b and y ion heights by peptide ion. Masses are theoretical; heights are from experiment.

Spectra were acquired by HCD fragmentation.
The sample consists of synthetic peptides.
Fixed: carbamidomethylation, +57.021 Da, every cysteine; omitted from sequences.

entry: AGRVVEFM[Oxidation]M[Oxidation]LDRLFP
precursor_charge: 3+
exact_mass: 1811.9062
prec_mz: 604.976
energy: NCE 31
mass/charge & I [%] & assignment \\
116.071 & 100 & y1+ \\
263.139 & 12 & y2+ \\
285.167 & 4 & b3+ \\
306.677 & 2 & b6++ \\
380.211 & 5 & b7++ \\
384.235 & 2 & b4+ \\
453.729 & 12 & b8++ \\
483.304 & 8 & b5+ \\
527.246 & 3 & b9++ \\
527.757 & 2 & y8++ \\
532.324 & 2 & y4+ \\
612.346 & 25 & b6+ \\
647.351 & 16 & y5+ \\
719.352 & 43 & b12++ \\
759.415 & 21 & b7+ \\
760.435 & 20 & y6+ \\
775.895 & 31 & b13++ \\
849.429 & 39 & b14++ \\
906.450 & 7 & b8+ \\
907.471 & 11 & y7+ \\
1054.506 & 2 & y8+ \\

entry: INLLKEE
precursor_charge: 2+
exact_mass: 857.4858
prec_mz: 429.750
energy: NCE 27
mass/charge & I [%] & assignment \\
148.060 & 8 & y1+ \\
228.134 & 70 & b2+ \\
277.103 & 4 & y2+ \\
316.187 & 5 & y5++ \\
341.218 & 21 & b3+ \\
373.208 & 1 & y6++ \\
405.198 & 60 & y3+ \\
518.282 & 59 & y4+ \\
631.366 & 100 & y5+ \\
711.440 & 2 & b6+ \\
745.409 & 74 & y6+ \\

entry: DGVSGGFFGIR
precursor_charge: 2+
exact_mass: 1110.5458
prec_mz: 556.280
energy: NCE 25
mass/charge & I [%] & assignment \\
173.056 & 7 & b2+ \\
175.119 & 3 & y1+ \\
272.124 & 30 & b3+ \\
345.224 & 6 & y3+ \\
359.156 & 12 & b4+ \\
416.178 & 2 & b5+ \\
420.722 & 5 & y8++ \\
470.256 & 5 & y9++ \\
473.199 & 1 & b6+ \\
492.293 & 7 & y4+ \\
620.267 & 1 & b7+ \\
639.361 & 4 & y5+ \\
696.383 & 11 & y6+ \\
753.404 & 34 & y7+ \\
840.436 & 100 & y8+ \\

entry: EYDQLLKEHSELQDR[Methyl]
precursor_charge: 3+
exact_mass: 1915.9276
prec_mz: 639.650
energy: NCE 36
mass/charge & I [%] & assignment \\
189.135 & 82 & y1+ \\
304.162 & 6 & y2+ \\
432.220 & 21 & y3+ \\
449.723 & 25 & y7++ \\
510.256 & 5 & b8++ \\
514.244 & 8 & y8++ \\
545.304 & 43 & y4+ \\
578.291 & 35 & y9++ \\
578.785 & 19 & b9++ \\
634.833 & 39 & y10++ \\
674.347 & 37 & y5+ \\
691.375 & 26 & y11++ \\
743.365 & 5 & b12++ \\
755.405 & 7 & y12++ \\
761.379 & 100 & y6+ \\
812.918 & 26 & y13++ \\
898.438 & 65 & y7+ \\
1027.480 & 51 & y8+ \\
1155.575 & 23 & y9+ \\
1156.563 & 12 & b9+ \\
1268.659 & 16 & y10+ \\

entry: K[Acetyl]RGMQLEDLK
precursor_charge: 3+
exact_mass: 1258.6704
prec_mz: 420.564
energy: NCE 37
mass/charge & I [%] & assignment \\
147.113 & 65 & y1+ \\
164.111 & 6 & b2++ \\
192.621 & 16 & b3++ \\
258.142 & 7 & b4++ \\
260.197 & 86 & y2+ \\
327.214 & 20 & b2+ \\
375.224 & 24 & y3+ \\
384.235 & 100 & b3+ \\
504.266 & 28 & y4+ \\
515.276 & 81 & b4+ \\
617.350 & 29 & y5+ \\
643.334 & 50 & b5+ \\
756.419 & 2 & b6+ \\

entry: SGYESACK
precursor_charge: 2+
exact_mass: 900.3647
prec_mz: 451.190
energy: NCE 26
mass/charge & I [%] & assignment \\
145.061 & 19 & b2+ \\
147.113 & 8 & y1+ \\
307.143 & 19 & y2+ \\
308.124 & 16 & b3+ \\
378.181 & 14 & y3+ \\
379.163 & 25 & y6++ \\
407.674 & 2 & y7++ \\
437.167 & 4 & b4+ \\
465.213 & 80 & y4+ \\
594.255 & 100 & y5+ \\
757.319 & 43 & y6+ \\
814.340 & 27 & y7+ \\

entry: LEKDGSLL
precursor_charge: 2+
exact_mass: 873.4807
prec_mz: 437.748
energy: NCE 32
mass/charge & I [%] & assignment \\
132.102 & 100 & y1+ \\
243.134 & 22 & b2+ \\
245.186 & 18 & y2+ \\
315.658 & 2 & b6++ \\
371.229 & 6 & b3+ \\
486.256 & 14 & b4+ \\
504.266 & 2 & y5+ \\
543.277 & 6 & b5+ \\
630.309 & 51 & b6+ \\
632.361 & 78 & y6+ \\
743.393 & 37 & b7+ \\
761.404 & 52 & y7+ \\

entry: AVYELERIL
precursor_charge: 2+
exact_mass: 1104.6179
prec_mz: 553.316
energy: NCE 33
mass/charge & I [%] & assignment \\
132.102 & 5 & y1+ \\
171.113 & 20 & b2+ \\
334.176 & 8 & b3+ \\
401.287 & 12 & y3+ \\
463.219 & 5 & b4+ \\
468.263 & 3 & y7++ \\
530.330 & 29 & y4+ \\
643.414 & 77 & y5+ \\
772.456 & 59 & y6+ \\
861.446 & 8 & b7+ \\
935.520 & 100 & y7+ \\
974.531 & 2 & b8+ \\
1034.588 & 2 & y8+ \\